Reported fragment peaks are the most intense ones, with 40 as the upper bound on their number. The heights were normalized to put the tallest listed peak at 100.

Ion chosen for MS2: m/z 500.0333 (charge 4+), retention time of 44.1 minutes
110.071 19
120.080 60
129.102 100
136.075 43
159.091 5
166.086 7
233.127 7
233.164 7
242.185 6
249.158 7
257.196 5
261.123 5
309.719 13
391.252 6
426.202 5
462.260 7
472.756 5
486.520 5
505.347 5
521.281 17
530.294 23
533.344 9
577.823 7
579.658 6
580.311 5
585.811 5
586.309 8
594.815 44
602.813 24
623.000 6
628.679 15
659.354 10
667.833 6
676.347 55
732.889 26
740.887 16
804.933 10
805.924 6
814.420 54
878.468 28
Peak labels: 166.086 -> y1 +F, 426.202 -> y3 +PY, 530.294 -> y8^2+, 594.815 -> y9^2+ +E, 676.347 -> y10^2+ +Y, 732.889 -> y11^2+ +L, 814.420 -> y12^2+ +Y, 878.468 -> y13^2+ +K, 628.679 -> y14^3+ +K, 242.185 -> b2 +LK, 533.344 -> b4 +KY, 585.811 -> y9-H2O^2+, 667.833 -> y10-NH3^2+, 505.347 -> a4, 233.127 -> internal-PY-CO, 257.196 -> internal-KK, 261.123 -> internal-PY, 110.071 -> immonium H, 120.080 -> immonium F, 136.075 -> immonium Y
Likeliest peptide: LKKYLYEIARRHPYF (99%)
Mods: none
Precursor mass error: -0.3 ppm
Cleavages seen: 9 of 14
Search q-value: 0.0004
From protein: Albumin (ALB, P02768)
Location: 159-173
Protein's organism: Homo sapiens
Residues whose order the peaks leave open: I8-H12, P13-Y14

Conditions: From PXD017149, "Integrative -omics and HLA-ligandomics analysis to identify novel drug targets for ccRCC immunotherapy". In terms of species, the sample is from Homo sapiens. Experimental condition: material: tumor tissue; clinical group: clear cell renal cell carcinoma; extract: HLA class II peptides (Tü39 and L243 immunoprecipitation). Take into account that no protease digestion was applied to these peptides. Setup: LTQ Orbitrap, HCD.